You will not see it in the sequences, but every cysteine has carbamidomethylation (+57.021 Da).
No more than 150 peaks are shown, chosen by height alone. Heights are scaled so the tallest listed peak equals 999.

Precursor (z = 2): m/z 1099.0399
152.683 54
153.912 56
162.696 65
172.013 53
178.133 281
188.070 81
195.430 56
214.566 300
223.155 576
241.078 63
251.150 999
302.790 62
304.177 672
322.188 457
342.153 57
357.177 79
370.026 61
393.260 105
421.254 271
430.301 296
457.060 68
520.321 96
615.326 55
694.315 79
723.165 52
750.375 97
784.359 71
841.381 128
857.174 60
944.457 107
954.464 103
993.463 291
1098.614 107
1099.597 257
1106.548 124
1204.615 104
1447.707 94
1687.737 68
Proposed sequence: HLAVVDDGHFISCSNDGLIK (high, 90%)
Modifications: only the fixed ones
Matched intensity: 66%
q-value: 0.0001
Protein: Protein DOA1 (DOA1, P36037)
Residues: 184-203
Taxon: Saccharomyces cerevisiae
Annotation:
b2	251.150
b3-H2O	304.177
a2	223.155
b3	322.188
y4	430.301
y9	993.463
b4	421.254
y10	1106.548
b9	944.457
a4	393.260
b11	1204.615
b7	750.375
b5	520.321
y13	1447.707
int. GHF	342.153

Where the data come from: The sample comes from Saccharomyces cerevisiae. Sample conditions: medium: YPD. Cleaved with trypsin. Run on Q Exactive HF.